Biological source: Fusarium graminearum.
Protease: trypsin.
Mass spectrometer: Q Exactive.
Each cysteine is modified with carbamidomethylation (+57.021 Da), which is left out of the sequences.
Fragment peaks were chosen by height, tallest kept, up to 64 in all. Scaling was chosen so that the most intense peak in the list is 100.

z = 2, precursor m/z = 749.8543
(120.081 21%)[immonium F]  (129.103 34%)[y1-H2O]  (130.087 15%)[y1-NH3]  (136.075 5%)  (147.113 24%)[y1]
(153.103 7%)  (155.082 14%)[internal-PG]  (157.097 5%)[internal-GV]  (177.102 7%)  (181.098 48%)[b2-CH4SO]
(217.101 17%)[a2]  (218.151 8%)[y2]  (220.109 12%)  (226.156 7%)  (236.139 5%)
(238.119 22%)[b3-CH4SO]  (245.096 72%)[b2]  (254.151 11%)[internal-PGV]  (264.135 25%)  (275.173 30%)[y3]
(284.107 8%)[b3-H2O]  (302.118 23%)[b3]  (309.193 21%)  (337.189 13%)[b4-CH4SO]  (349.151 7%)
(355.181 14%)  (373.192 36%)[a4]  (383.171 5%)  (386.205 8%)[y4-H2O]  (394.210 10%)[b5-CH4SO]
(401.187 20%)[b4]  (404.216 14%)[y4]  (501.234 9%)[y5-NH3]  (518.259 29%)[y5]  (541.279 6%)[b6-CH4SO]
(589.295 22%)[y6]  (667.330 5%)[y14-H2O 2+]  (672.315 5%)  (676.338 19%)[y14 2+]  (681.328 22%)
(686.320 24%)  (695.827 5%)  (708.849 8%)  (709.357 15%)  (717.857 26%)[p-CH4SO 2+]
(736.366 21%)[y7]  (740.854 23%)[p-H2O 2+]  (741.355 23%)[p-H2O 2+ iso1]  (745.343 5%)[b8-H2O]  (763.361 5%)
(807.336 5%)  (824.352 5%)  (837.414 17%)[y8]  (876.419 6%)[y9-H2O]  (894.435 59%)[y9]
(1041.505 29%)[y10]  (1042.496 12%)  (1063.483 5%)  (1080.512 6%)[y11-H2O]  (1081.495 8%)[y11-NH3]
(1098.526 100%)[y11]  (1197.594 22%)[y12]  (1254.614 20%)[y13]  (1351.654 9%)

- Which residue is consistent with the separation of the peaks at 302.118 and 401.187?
  Here the gap is 99.069, a match for valine (V) with its residue mass of 99.068.

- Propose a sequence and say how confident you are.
  1. M[+15.9949]PGVGFGTFANEGAK [99%]

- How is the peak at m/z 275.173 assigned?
  Ion y3 is the peak at m/z 275.173: the last 3 residues (GAK), charge 1+.

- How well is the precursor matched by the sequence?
  The calculated value is m/z 749.8534, and the resulting error is +1.2 ppm.